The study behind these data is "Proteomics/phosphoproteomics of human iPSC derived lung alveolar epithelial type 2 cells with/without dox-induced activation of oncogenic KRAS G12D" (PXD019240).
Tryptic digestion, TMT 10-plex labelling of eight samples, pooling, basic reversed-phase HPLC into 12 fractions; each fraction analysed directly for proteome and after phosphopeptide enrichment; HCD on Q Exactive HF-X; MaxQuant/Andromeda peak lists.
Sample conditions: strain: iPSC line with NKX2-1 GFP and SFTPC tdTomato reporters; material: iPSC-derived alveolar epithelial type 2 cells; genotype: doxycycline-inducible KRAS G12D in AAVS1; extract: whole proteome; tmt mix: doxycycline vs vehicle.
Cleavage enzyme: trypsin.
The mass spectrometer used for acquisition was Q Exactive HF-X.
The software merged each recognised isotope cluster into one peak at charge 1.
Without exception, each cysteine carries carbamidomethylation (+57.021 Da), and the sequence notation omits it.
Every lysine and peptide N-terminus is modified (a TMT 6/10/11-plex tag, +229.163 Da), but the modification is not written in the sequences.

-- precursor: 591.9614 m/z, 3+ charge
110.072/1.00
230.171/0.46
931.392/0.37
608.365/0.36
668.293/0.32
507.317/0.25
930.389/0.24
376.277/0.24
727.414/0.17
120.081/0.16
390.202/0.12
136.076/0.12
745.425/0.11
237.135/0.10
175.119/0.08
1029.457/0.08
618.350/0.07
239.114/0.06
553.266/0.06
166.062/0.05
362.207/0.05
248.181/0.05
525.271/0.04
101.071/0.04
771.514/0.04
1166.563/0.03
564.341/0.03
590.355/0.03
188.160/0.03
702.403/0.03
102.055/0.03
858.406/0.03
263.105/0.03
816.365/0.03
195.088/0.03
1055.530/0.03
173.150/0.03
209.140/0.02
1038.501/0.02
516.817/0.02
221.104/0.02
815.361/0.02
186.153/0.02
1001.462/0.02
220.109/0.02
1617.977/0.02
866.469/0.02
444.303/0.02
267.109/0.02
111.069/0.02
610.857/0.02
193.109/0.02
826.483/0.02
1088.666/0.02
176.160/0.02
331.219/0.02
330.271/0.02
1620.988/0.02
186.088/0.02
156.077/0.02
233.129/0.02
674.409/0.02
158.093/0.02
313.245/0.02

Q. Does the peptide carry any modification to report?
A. None.

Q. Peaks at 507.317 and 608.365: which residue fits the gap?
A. The gap amounts to 101.048; the matching residue is threonine (T) at residue mass 101.048.

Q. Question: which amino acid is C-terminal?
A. K, lysine.

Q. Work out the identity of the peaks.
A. immonium H at 110.072 | tag ion at 230.171 | y3 at 608.365 | b3 at 668.293 | y2 at 507.317 | b5 at 930.389 | y1 at 376.277 | y4-18 at 727.414 | immonium F at 120.081 | b1 at 390.202 | immonium Y at 136.076 | y4 at 745.425 | internal-VH at 237.135 | b6 at 1029.457 | internal-HT at 239.114 | b2 at 553.266 | a1 at 362.207 | a2 at 525.271 | y3-18 at 590.355 | internal-DF at 263.105 | internal-VH-28 at 209.140 | internal-HT-18 at 221.104 | b4 at 815.361 | a6 at 1001.462 | y5-18 at 826.483

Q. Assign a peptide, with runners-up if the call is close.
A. CYDFDVHTMK
Reliability: 99%
Runners-up: none close

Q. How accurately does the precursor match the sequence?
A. Theoretical m/z 591.9617; mass error -0.4 ppm.